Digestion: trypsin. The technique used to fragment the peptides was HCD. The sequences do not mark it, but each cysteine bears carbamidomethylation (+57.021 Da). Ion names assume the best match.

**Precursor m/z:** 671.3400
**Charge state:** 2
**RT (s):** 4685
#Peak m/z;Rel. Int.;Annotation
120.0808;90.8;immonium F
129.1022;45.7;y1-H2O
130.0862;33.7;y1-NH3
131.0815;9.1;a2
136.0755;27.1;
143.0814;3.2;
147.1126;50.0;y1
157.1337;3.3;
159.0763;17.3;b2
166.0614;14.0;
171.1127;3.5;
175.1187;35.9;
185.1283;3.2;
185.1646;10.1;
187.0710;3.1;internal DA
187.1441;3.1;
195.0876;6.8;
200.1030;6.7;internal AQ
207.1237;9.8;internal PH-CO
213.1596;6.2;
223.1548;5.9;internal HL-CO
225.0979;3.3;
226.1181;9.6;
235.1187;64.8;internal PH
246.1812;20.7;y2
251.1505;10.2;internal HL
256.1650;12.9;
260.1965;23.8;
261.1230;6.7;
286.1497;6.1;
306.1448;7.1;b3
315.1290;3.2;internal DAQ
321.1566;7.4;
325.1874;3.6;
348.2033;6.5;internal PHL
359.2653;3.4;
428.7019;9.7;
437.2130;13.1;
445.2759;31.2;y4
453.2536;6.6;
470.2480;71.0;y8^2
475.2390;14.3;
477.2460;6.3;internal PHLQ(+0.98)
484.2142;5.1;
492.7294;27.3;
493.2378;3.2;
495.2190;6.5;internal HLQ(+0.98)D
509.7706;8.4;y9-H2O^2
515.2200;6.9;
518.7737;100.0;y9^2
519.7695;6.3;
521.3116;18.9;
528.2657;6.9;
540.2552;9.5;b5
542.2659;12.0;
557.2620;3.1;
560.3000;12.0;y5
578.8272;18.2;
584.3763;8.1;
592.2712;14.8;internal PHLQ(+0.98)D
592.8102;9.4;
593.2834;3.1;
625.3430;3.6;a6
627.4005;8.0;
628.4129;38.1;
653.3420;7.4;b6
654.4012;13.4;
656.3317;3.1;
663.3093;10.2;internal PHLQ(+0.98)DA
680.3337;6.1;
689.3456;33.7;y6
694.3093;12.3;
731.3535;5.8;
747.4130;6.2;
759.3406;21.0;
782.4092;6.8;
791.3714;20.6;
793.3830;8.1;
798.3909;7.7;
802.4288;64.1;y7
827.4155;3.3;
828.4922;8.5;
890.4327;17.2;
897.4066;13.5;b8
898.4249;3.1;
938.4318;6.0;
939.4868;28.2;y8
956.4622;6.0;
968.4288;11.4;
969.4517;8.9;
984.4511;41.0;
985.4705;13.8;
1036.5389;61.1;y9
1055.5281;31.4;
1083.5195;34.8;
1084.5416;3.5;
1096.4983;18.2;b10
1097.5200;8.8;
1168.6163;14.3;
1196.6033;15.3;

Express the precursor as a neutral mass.
Subtract 1.00728 from the m/z and multiply the result by 2: 1340.665 Da.

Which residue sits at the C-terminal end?
K (lysine).

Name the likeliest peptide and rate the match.
SAFPHLQ(+0.98)DAQVK
Certainty: 0.99